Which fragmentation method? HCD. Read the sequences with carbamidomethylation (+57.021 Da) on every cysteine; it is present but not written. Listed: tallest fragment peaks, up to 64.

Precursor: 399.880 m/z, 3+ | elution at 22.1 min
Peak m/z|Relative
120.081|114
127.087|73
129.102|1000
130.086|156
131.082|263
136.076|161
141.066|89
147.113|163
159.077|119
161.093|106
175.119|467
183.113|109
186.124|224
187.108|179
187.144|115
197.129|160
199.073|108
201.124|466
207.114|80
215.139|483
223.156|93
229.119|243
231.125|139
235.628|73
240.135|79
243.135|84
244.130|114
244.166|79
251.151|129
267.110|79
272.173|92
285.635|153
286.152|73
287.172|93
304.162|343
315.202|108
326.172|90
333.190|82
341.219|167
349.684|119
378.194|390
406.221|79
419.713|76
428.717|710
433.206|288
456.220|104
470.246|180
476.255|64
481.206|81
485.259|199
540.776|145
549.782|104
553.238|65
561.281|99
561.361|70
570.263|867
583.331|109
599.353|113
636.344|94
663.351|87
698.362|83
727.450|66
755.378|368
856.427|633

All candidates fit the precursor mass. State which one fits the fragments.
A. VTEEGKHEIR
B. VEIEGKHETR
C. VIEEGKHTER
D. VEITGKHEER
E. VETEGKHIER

The peptide is VEITGKHEER (D).

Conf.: firm, 99%
Matched peaks: 131.08 -> int(TG-CO) | 141.07 -> int(TG-H2O) | 159.08 -> int(TG) | 175.12 -> y1 | 186.12 -> int(GK) | 187.14 -> int(IT-CO) | 197.13 -> int(IT-H2O) | 201.12 -> a2 | 215.14 -> int(IT) | 229.12 -> b2 | 243.14 -> int(EI) | 267.11 -> int(HE) | 285.64 -> y4(2+) | 286.15 -> y2-H2O | 287.17 -> int(TGK) | 304.16 -> y2 | 349.68 -> y5(2+) | 378.19 -> y6(2+) | 419.71 -> y7-H2O(2+) | 428.72 -> y7(2+) | 433.21 -> y3 | 476.26 -> y8-H2O(2+) | 485.26 -> y8(2+) | 540.78 -> y9-H2O(2+) | 549.78 -> y9(2+) | 553.24 -> y4-NH3 | 570.26 -> y4 | 698.36 -> y5 | 755.38 -> y6 | 856.43 -> y7